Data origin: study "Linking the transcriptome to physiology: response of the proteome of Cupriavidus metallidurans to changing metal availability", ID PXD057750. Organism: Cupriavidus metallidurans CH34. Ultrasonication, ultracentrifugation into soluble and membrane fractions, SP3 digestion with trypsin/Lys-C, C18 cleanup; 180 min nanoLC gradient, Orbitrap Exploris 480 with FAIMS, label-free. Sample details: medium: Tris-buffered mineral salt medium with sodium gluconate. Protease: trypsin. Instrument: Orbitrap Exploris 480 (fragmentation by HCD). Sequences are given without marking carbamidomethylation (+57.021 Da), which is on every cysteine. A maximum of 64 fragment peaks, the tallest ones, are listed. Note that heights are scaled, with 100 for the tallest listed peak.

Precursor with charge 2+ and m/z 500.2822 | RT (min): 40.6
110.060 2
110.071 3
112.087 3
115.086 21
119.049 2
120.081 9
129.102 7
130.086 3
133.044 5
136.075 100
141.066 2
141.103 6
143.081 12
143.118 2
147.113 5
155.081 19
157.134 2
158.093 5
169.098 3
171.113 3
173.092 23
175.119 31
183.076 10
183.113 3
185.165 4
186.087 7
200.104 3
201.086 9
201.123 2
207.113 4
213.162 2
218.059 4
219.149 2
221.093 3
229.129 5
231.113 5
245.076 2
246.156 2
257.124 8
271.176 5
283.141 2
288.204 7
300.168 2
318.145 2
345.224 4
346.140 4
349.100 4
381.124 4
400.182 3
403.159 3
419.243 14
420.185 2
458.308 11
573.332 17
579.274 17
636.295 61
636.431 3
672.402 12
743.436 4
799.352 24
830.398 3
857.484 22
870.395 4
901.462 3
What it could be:
  AAGGAVDIVAR, 0.99
Chemical formula: C42H74N14O14
Theoretical neutral mass: 998.5509 Da
Precursor mass error: -1.0 ppm
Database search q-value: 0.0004
Taxon: Cupriavidus metallidurans
Measured neutral mass: 998.550 Da
Termini: one end was not made by the enzyme
Annotated peaks: 112.09: immonium R-NH3; 115.09: a_2; 143.08: b_2; 158.09: y_1-NH3; 175.12: y_1; 186.09: internal AGG; 200.10: b_3; 229.13: y_2-NH3; 246.16: y_2; 257.12: b_4; 345.22: y_3; 458.31: y_4; 573.33: y_5; 672.40: y_6; 743.44: y_7; 857.48: y_9